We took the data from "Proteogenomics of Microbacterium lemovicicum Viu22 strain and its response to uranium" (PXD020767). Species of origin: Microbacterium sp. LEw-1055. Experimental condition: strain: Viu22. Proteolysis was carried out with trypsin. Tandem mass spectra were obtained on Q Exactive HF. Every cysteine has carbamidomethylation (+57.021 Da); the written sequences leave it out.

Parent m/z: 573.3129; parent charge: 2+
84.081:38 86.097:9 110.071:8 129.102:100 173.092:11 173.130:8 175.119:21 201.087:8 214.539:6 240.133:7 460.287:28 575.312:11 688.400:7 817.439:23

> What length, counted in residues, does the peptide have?
Residue count: 10.

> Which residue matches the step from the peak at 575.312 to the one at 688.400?
The peaks are 113.088 apart, matching leucine or isoleucine (L/I) with residue mass 113.084.

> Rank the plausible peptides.
AEKELDALTR (almost certain, 99%)

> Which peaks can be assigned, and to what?
imm K-NH3: 84.081
imm L/I: 86.097
a2: 173.092
y1: 175.119
b2: 201.087
y4: 460.287
y5: 575.312
y6: 688.400
y7: 817.439

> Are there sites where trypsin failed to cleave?
Yes, 1; the enzyme did not cut after K3.

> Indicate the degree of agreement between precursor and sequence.
theoretical_mz=573.3117; error=+2.1 ppm.

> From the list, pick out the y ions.
y1, y4, y5, y6 and y7.